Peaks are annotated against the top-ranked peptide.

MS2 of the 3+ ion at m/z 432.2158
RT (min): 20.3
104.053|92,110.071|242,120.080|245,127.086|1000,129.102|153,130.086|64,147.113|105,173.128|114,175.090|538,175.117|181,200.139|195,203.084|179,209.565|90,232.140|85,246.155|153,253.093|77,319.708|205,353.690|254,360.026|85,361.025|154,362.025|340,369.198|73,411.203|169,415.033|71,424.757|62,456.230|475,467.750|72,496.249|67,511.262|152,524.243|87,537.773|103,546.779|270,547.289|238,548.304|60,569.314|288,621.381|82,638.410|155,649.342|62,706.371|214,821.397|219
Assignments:
  175.117 y1+
  232.140 y2+
  369.198 y3+
  456.230 y4+
  569.314 y5+
  706.371 y6+
  353.690 y6++
  821.397 y7+
  411.203 y7++
  467.750 y8++
  511.262 y9++
  546.779 y10++
  203.084 b2+
  537.773 y10-H2O++
  175.090 a2+
  253.093 int DH
  104.053 immonium M
  110.071 immonium H
Possible peptides:
1) AMASIDHISHGR (prob. 99%)
Formula: C53H87N19O17S; Precursor error: +0.6 ppm; Bond coverage: 10 of 11; Residues whose order the peaks leave open: A1-M2

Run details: Proteolysis: trypsin. Spectrometer: Q Exactive HF.